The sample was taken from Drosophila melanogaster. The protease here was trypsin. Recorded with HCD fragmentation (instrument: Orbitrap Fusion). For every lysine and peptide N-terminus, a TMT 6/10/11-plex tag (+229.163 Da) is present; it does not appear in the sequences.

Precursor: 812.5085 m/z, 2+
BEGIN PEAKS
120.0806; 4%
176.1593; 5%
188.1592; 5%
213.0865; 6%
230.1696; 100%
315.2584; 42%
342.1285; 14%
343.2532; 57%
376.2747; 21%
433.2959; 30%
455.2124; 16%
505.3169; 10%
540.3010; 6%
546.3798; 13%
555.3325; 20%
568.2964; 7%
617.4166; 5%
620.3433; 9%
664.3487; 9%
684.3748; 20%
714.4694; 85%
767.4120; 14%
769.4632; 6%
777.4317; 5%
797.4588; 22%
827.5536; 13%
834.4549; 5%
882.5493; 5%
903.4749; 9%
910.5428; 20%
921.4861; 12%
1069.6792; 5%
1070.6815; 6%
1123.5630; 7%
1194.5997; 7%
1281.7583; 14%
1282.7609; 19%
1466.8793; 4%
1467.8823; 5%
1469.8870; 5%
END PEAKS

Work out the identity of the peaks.
- int PD, 213.0865
- whole tag, 230.1696
- a_1, 315.2584
- int PDE, 342.1285
- b_1, 343.2532
- y_1, 376.2747
- y_2, 433.2959
- int PDEL, 455.2124
- y_3, 546.3798
- b_3, 555.3325
- int PDELL, 568.2964
- y_4, 617.4166
- b_4, 684.3748
- y_5, 714.4694
- a_5, 769.4632
- b_5, 797.4588
- y_6, 827.5536
- a_6, 882.5493
- b_6, 910.5428
- y_8, 1069.6792
- y_8 13C, 1070.6815
- y_10, 1281.7583
- y_10 13C, 1282.7609

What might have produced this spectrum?
LPDELLPAIGK - 0.99

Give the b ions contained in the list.
b1, b3, b4, b5 and b6.

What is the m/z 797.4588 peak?
Ion b_5 is the peak at m/z 797.4588: the first 5 residues (LPDEL), charge 1+.

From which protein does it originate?
Uncharacterized protein, isoform C (CG1295, M9MRV7), residues 64 to 74; number of other genes with the same peptide: 1.